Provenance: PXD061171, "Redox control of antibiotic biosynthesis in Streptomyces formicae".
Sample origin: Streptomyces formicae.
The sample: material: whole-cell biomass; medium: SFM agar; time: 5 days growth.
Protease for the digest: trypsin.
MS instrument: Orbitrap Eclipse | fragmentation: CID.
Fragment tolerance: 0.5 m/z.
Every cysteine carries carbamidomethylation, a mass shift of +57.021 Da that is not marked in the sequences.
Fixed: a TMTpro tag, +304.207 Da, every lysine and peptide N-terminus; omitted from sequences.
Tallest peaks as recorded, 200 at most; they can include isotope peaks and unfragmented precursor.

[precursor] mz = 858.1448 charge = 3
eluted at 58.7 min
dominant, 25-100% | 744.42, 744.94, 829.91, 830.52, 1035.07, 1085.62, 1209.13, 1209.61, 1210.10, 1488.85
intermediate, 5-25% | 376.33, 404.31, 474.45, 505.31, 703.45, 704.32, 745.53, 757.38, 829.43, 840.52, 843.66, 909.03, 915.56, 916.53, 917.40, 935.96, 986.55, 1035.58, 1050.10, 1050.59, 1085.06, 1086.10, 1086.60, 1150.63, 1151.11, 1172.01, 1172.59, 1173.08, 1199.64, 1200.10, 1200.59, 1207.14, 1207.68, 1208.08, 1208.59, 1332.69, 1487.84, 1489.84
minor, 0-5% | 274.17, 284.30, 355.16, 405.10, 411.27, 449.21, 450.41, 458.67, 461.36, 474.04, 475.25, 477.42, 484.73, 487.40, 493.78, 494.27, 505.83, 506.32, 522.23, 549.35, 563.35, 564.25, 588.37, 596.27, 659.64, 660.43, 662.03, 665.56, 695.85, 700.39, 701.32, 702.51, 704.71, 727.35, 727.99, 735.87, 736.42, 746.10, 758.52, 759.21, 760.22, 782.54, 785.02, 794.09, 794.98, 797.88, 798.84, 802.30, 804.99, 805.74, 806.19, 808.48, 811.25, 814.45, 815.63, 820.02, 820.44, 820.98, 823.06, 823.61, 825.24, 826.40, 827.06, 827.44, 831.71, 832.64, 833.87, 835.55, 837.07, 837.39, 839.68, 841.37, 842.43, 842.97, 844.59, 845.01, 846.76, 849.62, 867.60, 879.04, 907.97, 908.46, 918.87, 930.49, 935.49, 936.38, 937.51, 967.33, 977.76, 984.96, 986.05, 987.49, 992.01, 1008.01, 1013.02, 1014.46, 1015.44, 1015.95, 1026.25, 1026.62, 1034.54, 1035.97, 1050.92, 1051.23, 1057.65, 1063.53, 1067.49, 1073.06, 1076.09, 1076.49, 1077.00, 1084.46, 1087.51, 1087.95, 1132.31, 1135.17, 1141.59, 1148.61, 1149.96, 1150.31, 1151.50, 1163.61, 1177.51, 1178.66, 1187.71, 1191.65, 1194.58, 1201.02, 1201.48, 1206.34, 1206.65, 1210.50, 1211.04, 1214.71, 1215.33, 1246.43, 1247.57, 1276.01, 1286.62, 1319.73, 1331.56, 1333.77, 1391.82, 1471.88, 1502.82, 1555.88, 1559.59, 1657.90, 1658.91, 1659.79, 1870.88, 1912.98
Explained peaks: {"757.38": "y7+", "1487.84": "y12+", "744.42": "y12++", "794.09": "y13++", "1657.90": "y14+", "829.91": "y14++", "935.96": "y16++", "1034.54": "y18++", "1085.06": "y19++", "404.31": "b1+", "505.31": "b2+", "703.45": "b4+", "915.56": "b6+", "986.55": "b7+", "1050.10": "b16++", "1086.10": "b17++", "1150.31": "b18++", "1200.10": "b19++", "1172.59": "y8-NH3+", "376.33": "a1+", "704.32": "b4+ isotope", "758.52": "y7+ isotope", "916.53": "b6+ isotope", "987.49": "b7+ isotope"}
Proposed sequence: VTPTPDAVPGSGKGPEAEVR (99%)
Mods: only the fixed ones
Precursor mass error: -1.1 ppm
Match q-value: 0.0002
Source protein: Putative secreted alkaline phosphatase (KY5_2046, A0A291Q6J6)
Order not fixed by the main ion series: P3-T4, P5-D6, P9-K13, G14-E16